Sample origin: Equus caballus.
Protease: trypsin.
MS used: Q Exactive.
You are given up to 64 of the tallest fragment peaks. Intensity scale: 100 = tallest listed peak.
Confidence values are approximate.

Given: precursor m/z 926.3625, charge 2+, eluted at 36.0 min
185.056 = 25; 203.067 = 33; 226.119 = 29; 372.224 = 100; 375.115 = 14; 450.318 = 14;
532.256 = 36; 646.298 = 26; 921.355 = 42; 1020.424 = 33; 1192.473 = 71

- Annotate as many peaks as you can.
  [(185.056, "b2-18"), (203.067, "b2"), (226.119, "internal PQ"), (372.224, "y3"), (375.115, "b4"), (532.256, "y4"), (646.298, "y5"), (921.355, "y7"), (1020.424, "y8"), (1192.473, "y10")]

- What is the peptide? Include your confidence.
  DSDGDGIGDVC(cam)DNC(cam)PQK
Estimated confidence: 99%
Other contenders: none

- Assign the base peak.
  The ion y3 gives the peak at m/z 372.224; it corresponds to the last 3 residues (PQK), charge 1+.

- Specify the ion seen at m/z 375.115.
  m/z 375.115 corresponds to b4, i.e. the first 4 residues (DSDG), charge 1+.

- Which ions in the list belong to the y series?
  y3, y4, y5, y7, y8 and y10.

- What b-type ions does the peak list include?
  b2 and b4.